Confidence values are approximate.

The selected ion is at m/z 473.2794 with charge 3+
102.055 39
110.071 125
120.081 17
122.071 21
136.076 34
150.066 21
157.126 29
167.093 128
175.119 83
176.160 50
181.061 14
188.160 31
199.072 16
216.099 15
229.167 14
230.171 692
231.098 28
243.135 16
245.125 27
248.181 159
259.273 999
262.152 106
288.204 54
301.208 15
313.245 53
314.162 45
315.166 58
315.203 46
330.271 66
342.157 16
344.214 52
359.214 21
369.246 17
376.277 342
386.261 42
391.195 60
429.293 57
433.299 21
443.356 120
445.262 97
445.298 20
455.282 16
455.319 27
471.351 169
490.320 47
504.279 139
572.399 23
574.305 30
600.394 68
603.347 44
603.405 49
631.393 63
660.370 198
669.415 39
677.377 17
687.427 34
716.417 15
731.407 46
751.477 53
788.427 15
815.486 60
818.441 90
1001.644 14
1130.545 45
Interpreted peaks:
175.119: y1 +R
262.152: y2 +S
391.195: y3 +E
504.279: y4 +I
603.347: y5 +V
660.370: y6 +G
731.407: y7 +A
818.441: y8 +S
471.351: b2 +K(tmt)L
600.394: b3 +E
687.427: b4 +S
344.214: b4^2
815.486: b6 +AG
245.125: y2-NH3
669.415: b4-H2O
330.271: a1
443.356: a2
572.399: a3
216.099: internal SAG
315.166: internal SAGV
102.055: imm. E
230.171: cleaved tag
Suggested sequence: K(tmt)LESAGVIESR, 0.98
Modified residues: a TMT 6/10/11-plex tag on K1; Elemental formula: C58[13C]4H109N16[15N]O20; Explained intensity: 43%; Bonds covered: 9 of 10; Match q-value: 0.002; From protein: Global transcriptional regulator CodY (codY, P39779); Location: 223-233; Organism: Bacillus subtilis

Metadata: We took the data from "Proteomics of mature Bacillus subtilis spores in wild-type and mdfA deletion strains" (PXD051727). Taxon: Bacillus subtilis PY79. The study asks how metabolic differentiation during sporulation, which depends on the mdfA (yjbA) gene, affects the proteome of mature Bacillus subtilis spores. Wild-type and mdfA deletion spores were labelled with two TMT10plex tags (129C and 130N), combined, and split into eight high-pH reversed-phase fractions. Recorded for this sample: strain: PY79; material: mature spores; extract: high pH reversed-phase peptide fraction; fraction: 4. Proteolytic enzyme: trypsin. Mass spectrometer: Orbitrap Fusion.